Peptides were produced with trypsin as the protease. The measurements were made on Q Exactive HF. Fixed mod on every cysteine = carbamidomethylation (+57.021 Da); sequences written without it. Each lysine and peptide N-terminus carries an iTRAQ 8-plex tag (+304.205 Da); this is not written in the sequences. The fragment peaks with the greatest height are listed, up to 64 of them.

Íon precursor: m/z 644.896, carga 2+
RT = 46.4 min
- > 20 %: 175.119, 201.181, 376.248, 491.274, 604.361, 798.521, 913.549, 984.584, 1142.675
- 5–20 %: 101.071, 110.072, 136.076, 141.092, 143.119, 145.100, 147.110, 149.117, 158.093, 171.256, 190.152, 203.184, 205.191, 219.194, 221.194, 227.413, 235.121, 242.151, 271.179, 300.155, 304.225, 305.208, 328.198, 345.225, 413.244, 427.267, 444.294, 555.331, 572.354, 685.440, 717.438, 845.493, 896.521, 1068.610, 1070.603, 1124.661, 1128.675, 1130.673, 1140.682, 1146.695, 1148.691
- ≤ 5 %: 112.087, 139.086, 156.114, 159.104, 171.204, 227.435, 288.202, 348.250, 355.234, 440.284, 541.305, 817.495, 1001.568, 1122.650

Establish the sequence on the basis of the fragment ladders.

The precursor sits at m/z 644.896 with charge 2+, so the neutral mass is 1287.777 Da.

y ions: C-terminus first, starting mass water plus a proton (19.018):
y1 175.119: +156.101 = R
y2 288.202: +113.083 = L/I
y3 345.225: +57.023 = G
y4 444.294: +99.069 = V
y5 572.354: +128.060 = Q
y6 685.440: +113.086 = L/I
y7 798.521: +113.081 = L/I
y8 913.549: +115.028 = D
MH+ minus the last y ion: 375.24 = A with the terminal +304.21

In the b series, reading runs from the N-terminus and begins at a proton (1.007):
b1 376.248: +375.241 = A with the terminal +304.21
b2 491.274: +115.026 = D
b3 604.361: +113.087 = L/I
b4 717.438: +113.077 = L/I
b5 845.493: +128.055 = Q

The peptide assignment is ADILQVGLR, for which the calculated mass is 1287.782 Da. The mass differences alone cannot distinguish L from I.

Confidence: secure, 99%
Peak annotations: {"imm. Q": 101.07, "imm. R-NH3": 112.09, "y1-NH3": 158.09, "y1": 175.12, "internal LQ": 242.15, "y2-NH3": 271.18, "y2": 288.20, "y3-NH3": 328.20, "y3": 345.23, "a1": 348.25, "internal ILQ": 355.23, "b1": 376.25, "y4-NH3": 427.27, "y4": 444.29, "b2": 491.27, "y5-NH3": 555.33, "y5": 572.35, "b3": 604.36, "y6": 685.44, "b4": 717.44, "y7": 798.52, "b5": 845.49, "y8-NH3": 896.52, "y8": 913.55, "b7-NH3": 984.58}